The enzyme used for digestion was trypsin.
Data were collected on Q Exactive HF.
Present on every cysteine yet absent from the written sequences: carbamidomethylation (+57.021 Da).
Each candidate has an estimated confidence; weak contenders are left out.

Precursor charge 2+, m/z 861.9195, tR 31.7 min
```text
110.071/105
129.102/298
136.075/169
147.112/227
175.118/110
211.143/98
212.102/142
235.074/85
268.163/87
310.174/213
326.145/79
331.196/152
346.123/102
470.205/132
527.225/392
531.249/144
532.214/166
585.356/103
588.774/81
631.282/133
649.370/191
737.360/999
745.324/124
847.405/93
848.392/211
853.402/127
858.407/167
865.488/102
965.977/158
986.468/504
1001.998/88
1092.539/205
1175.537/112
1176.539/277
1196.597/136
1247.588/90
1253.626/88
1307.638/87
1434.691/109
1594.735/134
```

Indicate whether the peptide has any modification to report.
No, none.

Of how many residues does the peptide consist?
Length: 15 residues.

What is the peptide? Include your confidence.
KGACDVNIQPIGCYK
Confidence: firm
Other contenders: none in contention

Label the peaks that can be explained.
y1	147.11
y2	310.17
y3	470.21
y4	527.23
y6	737.36
y9	1092.54
y14	1594.74
b5	532.21
b6	631.28
b7	745.32
b8	858.41
b9	986.47
b11	1196.60
b12	1253.63
y1-H2O	129.10
y7-NH3	848.39
p-NH3++	853.40
internal-PI	211.14
internal-PIG	268.16
imm Y	136.08

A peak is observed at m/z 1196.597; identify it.
The identity of the m/z 1196.597 peak is b11: the first 11 residues (KGACDVNIQPI), charge 1+.

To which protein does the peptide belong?
Uncharacterized protein LOC116288607 (LOC116288607, A0A6P8HF99, Actinia tenebrosa), residues 282 to 296.

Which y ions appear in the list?
y1, y2, y3, y4, y6, y9 and y14.

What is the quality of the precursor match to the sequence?
m/z (calc) = 861.9187; error = +0.9 ppm.